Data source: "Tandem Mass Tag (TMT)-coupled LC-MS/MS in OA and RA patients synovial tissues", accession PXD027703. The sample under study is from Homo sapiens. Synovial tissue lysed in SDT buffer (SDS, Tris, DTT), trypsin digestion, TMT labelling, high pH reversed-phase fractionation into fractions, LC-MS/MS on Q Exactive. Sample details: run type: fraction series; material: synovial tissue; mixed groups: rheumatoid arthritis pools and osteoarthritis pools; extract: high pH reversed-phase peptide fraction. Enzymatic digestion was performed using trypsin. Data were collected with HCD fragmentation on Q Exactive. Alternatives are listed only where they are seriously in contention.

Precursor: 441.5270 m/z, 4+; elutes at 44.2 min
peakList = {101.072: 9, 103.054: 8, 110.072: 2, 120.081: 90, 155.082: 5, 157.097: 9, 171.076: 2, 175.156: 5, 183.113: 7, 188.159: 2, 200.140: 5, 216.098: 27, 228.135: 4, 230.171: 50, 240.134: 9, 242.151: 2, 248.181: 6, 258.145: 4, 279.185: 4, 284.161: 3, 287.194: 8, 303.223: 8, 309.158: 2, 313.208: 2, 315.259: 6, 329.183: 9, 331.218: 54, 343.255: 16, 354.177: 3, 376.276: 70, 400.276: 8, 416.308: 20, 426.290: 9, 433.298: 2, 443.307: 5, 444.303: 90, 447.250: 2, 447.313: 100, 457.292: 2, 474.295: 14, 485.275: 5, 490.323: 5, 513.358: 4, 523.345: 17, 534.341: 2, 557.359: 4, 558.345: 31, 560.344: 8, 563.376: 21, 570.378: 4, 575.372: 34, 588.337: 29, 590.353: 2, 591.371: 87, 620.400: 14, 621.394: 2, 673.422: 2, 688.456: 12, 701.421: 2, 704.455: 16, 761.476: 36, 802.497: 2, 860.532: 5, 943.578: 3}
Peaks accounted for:
ion	m/z
y1+	376.276
y2+	447.313
y3+	575.372
y4+	688.456
y5+	802.497
b1+	331.218
b2+	444.303
b3+	591.371
b4+	704.455
b5+	761.476
y3-H2O+	557.359
y3-NH3+	558.345
b2-H2O+	426.290
b7-H2O+	943.578
a1+	303.223
a2+	416.308
a3+	563.376
internal GV	157.097
internal NL-CO	200.140
internal TN	216.098
internal NL	228.135
internal GVT-H2O	240.134
internal LQ	242.151
internal GVT	258.145
internal TNL	329.183
immonium Q	101.072
immonium F	120.081
whole tag	230.171
Plausible peptides:
- [+229.1629]-TLFLGVTNLQAK[+229.1629]: almost certain
Molecular formula: C76[13C]8H141N17[15N]2O21; Share of listed intensity explained: 79%; Backbone bonds with an ion: 10 of 11; Taxon: Homo sapiens; Neutral mass: 1762.079 Da